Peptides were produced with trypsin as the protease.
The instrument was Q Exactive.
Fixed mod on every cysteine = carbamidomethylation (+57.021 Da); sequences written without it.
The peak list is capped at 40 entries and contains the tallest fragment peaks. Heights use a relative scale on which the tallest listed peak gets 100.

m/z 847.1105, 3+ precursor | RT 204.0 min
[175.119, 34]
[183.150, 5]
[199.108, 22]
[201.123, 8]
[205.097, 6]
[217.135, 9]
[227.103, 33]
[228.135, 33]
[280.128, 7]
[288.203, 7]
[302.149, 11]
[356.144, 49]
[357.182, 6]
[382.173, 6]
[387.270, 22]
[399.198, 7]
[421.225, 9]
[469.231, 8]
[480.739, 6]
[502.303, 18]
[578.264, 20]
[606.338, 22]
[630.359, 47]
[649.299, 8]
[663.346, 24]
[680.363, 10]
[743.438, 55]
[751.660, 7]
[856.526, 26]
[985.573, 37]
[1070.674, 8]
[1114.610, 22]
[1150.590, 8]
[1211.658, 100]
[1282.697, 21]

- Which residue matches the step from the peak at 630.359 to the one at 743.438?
  The peaks are 113.079 apart, matching leucine or isoleucine (L/I) with residue mass 113.084.

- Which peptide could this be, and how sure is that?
  LNIGNPAPFGFEAPEEILQDVIR (very strong, 99%)

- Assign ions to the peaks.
  y1+ 175.119, int PE-CO 199.108, int FG 205.097, int PE 227.103, b2+ 228.135, y2+ 288.203, int PFG 302.149, int PEE 356.144, y3+ 387.270, int NIGN 399.198, int PEEI 469.231, y4+ 502.303, int PFGFE 578.264, y10++ 606.338, y5+ 630.359, int PFGFEA 649.299, b7-NH3+ 663.346, b7+ 680.363, y6+ 743.438, y7+ 856.526, y8+ 985.573, y9+ 1114.610, y10+ 1211.658, y11+ 1282.697

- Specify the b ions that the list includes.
  b2 and b7.